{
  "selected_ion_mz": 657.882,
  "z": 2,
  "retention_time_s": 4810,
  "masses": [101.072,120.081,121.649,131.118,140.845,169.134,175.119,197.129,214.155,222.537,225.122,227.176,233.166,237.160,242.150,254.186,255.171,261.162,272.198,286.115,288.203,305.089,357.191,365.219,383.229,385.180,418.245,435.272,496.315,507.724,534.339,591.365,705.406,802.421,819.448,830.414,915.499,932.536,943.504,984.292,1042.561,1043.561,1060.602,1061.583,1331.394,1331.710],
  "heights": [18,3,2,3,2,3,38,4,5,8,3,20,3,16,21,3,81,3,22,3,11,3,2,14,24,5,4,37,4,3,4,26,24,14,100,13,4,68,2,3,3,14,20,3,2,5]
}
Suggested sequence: [+27.9949]-LLQINNGVFIR (80%); or other (20%)
Explained peaks: imm. Q at 101.072; imm. F at 120.081; y1 at 175.119; int. LQ-CO at 214.155; a2 at 227.176; int. FI-CO at 233.166; b2-H2O at 237.160; int. LQ at 242.150; b2 at 255.171; int. FI at 261.162; int. NNG at 286.115; y2 at 288.203; b3-H2O at 365.219; b3 at 383.229; y3-NH3 at 418.245; y3 at 435.272; b4 at 496.315; y4 at 534.339; y5 at 591.365; y6 at 705.406; y7-NH3 at 802.421; y7 at 819.448; y8-NH3 at 915.499; y8 at 932.536; y9-NH3 at 1043.561; y9 at 1060.602

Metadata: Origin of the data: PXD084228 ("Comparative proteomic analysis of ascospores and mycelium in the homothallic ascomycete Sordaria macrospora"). Material from Sordaria macrospora was analysed. Proteins were cut into peptides with trypsin. Recorded with HCD fragmentation (instrument: Q Exactive HF).